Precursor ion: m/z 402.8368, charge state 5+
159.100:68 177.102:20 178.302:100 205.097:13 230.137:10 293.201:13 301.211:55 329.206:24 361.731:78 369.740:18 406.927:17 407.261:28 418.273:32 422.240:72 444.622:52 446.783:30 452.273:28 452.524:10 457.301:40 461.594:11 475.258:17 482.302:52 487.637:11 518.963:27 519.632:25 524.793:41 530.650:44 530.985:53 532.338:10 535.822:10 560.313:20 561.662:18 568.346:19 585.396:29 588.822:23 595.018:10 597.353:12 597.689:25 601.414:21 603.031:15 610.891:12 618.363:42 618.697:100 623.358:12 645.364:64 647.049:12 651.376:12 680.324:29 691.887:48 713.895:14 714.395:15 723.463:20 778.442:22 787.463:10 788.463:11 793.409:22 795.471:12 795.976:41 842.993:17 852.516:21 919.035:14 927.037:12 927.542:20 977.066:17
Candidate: GFSLEELRVAGIHKKVAR
Assignment confidence: 0.99
Could also be: none in contention
Formula: C90H152N28O24; Calculated mass: 2009.1534 Da; Precursor error: -2.9 ppm; Bonds covered: 16 of 17; Organism: Homo sapiens; Order taken from the database: G1-F2
Matched peaks: y5+ (601.414), z1+ (159.100), z2+ (230.137), z3+ (329.206), z4+ (457.301), z5+ (585.396), z5++ (293.201), z6++ (361.731), z7++ (418.273), z8++ (446.783), z9++ (482.302), z11+++ (406.927), z12+++ (444.622), z13+++ (487.637), z14++ (795.471), z14+++ (530.650), z15+++ (568.346), z16+++ (597.353), c4+ (422.240), c6+ (680.324), c7+ (793.409), c8++ (475.258), c9++ (524.793), c10++ (560.313), c11++ (588.822), c12++ (645.364), c13++ (713.895), c14+++ (518.963), c15+++ (561.662), c17++ (927.037), c17+++ (618.363), z6+H+ (723.463), z14+++ iso1 (530.985), z16+++ iso1 (597.689), c13++ iso1 (714.395), c17++ iso1 (927.542)

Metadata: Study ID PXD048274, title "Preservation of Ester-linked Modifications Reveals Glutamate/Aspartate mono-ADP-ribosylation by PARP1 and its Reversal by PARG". Organism(s): Homo sapiens. Conditions of this sample: strain: U2OS; material: cells; genotype: HPF1 knockout; treatment: hydrogen peroxide; dose: 2 mM; time: 10 min; extract: nuclear soluble fraction, mono-ADP-ribose peptide enrichment. Digestion: trypsin. Acquisition: ETD on Orbitrap Fusion Lumos.